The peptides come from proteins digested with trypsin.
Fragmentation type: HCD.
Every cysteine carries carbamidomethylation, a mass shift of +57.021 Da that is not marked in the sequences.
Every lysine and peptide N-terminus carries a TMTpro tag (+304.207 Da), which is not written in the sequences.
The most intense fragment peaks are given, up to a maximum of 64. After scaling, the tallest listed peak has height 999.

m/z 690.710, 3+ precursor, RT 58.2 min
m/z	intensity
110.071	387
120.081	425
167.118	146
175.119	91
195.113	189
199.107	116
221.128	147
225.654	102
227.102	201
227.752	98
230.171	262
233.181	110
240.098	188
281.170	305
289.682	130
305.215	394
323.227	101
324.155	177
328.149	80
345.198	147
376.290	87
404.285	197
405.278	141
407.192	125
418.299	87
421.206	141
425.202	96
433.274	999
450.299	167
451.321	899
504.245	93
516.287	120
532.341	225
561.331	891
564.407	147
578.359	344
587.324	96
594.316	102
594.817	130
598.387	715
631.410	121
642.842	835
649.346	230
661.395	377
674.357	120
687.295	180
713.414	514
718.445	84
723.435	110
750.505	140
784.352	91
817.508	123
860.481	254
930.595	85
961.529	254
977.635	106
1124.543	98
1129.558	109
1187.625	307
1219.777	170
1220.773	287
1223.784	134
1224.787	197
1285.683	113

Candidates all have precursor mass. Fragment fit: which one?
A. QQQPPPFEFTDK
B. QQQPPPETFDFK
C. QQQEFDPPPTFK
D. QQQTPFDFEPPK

B fits best. Matched b and y ions per candidate: 6 for A, 10 for B, 4 for C and 3 for D.

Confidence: high, 99%
Peaks accounted for:
451.321,y1+
598.387,y2+
713.414,y3+
860.481,y4+
961.529,y5+
1187.625,y7+
594.316,y7++
642.842,y8++
433.274,b1+
561.331,b2+
405.278,a1+
661.395,a3+
167.118,internal PP-CO
195.113,internal PP
199.107,internal PE-CO
227.102,internal PE
324.155,internal PPE
328.149,internal PET
421.206,internal PPPE
425.202,internal PPET
687.295,internal PPETFD
120.081,F immonium
305.215,whole tag
594.817,y7++ 13C